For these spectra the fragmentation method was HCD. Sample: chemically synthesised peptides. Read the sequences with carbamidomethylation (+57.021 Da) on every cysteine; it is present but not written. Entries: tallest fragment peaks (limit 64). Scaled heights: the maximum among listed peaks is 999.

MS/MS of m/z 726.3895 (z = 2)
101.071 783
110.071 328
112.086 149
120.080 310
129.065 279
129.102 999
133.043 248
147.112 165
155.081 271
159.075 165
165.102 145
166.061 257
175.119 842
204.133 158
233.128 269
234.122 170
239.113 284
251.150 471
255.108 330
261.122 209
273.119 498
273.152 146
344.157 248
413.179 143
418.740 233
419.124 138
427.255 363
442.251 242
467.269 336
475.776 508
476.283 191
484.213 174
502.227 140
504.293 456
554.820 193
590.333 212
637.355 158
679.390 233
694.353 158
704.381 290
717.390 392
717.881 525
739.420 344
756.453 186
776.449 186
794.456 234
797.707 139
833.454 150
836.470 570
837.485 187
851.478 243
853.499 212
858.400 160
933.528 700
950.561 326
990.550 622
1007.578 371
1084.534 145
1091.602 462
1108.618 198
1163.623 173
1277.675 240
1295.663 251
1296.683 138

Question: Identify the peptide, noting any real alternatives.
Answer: GSQATGPPPTVGARR
Est. probability: 0.99

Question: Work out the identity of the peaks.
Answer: 175.119 = y1 | 101.071 = immonium Q | 933.528 = y9-17 | 990.550 = y10-17 | 836.470 = y8-17 | 717.881 = precursor-17^2+ | 475.776 = y9^2+ | 273.119 = b3 | 1091.602 = y11-17 | 504.293 = y10^2+ | 717.390 = precursor-18^2+ | 1007.578 = y10 | 427.255 = y8^2+ | 739.420 = y7-17 | 467.269 = y9-17^2+ | 255.108 = b3-18 | 950.561 = y9 | 129.065 = internal-GA | 155.081 = internal-GP | 344.157 = b4 | 442.251 = y4-17 | 1277.675 = b14 | 418.740 = y8-17^2+ | 853.499 = y8 | 590.333 = y12^2+ | 1108.618 = y11 | 554.820 = y11^2+ | 756.453 = y7 | 484.213 = b6-18 | 159.075 = internal-TG | 112.086 = immonium R-17 | 502.227 = b6

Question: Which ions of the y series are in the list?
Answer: y1, y7, y8, y9, y10, y11 and y12.

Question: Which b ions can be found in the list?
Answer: b3, b4, b6 and b14.

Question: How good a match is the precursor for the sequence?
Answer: The error is +0.3 ppm relative to the theoretical m/z of 726.3893.